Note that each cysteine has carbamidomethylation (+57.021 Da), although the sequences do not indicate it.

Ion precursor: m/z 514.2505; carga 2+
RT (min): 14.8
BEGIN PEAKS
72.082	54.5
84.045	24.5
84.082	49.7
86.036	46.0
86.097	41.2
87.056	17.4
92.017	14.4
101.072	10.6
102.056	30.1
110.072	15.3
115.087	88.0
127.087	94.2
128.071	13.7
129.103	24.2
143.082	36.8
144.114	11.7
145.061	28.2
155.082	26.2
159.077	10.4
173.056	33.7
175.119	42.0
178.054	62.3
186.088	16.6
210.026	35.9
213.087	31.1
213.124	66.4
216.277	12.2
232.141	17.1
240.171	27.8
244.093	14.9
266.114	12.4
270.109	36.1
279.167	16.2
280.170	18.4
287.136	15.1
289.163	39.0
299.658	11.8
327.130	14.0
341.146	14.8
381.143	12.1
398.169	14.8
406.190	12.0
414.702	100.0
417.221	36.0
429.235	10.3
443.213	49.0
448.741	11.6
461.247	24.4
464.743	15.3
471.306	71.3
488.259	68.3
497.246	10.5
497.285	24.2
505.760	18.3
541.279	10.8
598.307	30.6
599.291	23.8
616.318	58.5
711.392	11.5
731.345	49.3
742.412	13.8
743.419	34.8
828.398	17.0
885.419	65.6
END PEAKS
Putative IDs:
#1 [+43.0058]-VGPDQAQGGR 90%
Modifications: carbamylation on the N-terminus; Chemical formula: C40H66N16O16; Mass error: +2.1 ppm; Intensity explained: 44%; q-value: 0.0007; Protein: Nitrite oxidoreductase, alpha subunit (nxrA, A0A0S4KRS1); Species: Candidatus Nitrospira; Measured neutral mass: 1026.486 Da; Order not shown by the fragments: none
Ion assignments: 175.119 y1, 232.141 y2, 289.163 y3, 417.221 y4, 488.259 y5, 616.318 y6, 731.345 y7, 828.398 y8, 414.702 y8 2+, 885.419 y9, 443.213 y9 2+, 143.082 b1, 599.291 y6-NH3, 406.190 y8-NH3 2+, 115.087 a1, 270.109 int GPD, 341.146 int PDQ, 398.169 int GPDQ, 72.082 immonium V, 84.045 immonium Q-NH3, 101.072 immonium Q

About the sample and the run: Source species: Candidatus Nitrospira inopinata. Protease used: trypsin. Instrument used: Q Exactive HF. Fragmentation used: HCD.